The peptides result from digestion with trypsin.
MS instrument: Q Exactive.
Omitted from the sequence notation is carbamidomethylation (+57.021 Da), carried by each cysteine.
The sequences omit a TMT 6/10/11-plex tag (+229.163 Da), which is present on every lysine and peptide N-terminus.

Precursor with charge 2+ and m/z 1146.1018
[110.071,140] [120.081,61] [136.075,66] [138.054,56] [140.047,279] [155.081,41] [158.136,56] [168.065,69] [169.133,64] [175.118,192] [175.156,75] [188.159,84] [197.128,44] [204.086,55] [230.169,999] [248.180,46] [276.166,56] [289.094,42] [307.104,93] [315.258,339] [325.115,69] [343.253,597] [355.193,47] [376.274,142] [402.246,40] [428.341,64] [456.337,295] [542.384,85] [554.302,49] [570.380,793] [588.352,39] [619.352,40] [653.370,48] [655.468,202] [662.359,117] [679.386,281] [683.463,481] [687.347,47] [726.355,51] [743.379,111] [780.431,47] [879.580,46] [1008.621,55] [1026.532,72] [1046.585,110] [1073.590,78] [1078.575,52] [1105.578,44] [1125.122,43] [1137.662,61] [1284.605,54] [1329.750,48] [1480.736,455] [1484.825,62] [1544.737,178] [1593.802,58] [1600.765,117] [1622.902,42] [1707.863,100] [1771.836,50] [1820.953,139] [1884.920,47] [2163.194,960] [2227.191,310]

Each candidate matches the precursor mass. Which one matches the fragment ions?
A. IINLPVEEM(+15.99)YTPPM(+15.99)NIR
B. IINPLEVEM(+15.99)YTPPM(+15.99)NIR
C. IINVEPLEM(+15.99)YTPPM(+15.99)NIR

Answer A: IINLPVEEM(+15.99)YTPPM(+15.99)NIR. Matched ions (b and y): 10 for A, 8 for B and 8 for C.

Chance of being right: 99%
Annotation: y1 (175.118), y3 (402.246), y6 (743.379), b1 (343.253), b2 (456.337), b3 (570.380), b4 (683.463), b6 (879.580), b7 (1008.621), b8 (1137.662), y6-CH4SO (679.386), y6-NH3 (726.355), y7-CH4SO (780.431), y13-CH4SO (1544.737), a1 (315.258), a2 (428.341), a3 (542.384), a4 (655.468), immonium Y (136.075), cleaved tag (230.169)